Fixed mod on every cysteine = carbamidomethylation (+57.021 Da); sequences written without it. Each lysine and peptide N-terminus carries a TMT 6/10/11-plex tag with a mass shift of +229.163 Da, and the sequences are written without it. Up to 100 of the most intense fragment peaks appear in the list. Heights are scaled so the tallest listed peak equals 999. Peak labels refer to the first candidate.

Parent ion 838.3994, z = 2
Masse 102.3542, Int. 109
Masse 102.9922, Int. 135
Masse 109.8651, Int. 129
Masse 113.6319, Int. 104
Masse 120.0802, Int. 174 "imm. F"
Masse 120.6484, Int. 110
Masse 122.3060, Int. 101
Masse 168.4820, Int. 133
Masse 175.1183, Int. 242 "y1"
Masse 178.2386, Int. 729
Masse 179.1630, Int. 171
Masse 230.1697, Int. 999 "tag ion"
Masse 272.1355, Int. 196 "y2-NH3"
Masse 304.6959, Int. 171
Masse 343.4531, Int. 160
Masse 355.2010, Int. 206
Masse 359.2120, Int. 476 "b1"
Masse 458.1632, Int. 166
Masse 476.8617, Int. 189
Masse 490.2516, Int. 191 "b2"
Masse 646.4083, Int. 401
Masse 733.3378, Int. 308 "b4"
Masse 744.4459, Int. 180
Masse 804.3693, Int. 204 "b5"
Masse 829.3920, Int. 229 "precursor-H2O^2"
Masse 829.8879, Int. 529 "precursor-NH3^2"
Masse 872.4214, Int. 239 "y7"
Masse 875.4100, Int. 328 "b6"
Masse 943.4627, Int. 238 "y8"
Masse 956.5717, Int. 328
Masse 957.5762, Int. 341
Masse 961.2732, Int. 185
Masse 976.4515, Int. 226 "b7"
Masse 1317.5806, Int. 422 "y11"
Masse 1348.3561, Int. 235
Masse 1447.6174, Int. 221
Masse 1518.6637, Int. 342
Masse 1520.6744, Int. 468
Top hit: EMNEAATFYTNR, 99%
PTMs: only the fixed ones | Molecular formula: C69[13C]4H111N18[15N]O24S | Theoretical neutral mass: 1674.7875 Da | Precursor mass error: -1.9 ppm | Explained intensity: 48% | Bonds covered: 7 of 11 | Species: Felis catus | Observed mass: 1674.784 Da

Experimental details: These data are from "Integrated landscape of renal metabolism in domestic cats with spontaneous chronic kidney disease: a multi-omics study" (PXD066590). Sample origin: Felis catus. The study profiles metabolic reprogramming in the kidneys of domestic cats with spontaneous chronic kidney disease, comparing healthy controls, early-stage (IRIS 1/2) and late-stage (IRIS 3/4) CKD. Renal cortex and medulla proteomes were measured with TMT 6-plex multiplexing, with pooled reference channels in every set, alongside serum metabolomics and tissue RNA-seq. Conditions of this sample: material: kidney cortex. Digestion enzyme: trypsin. Data acquired on Orbitrap Fusion Lumos.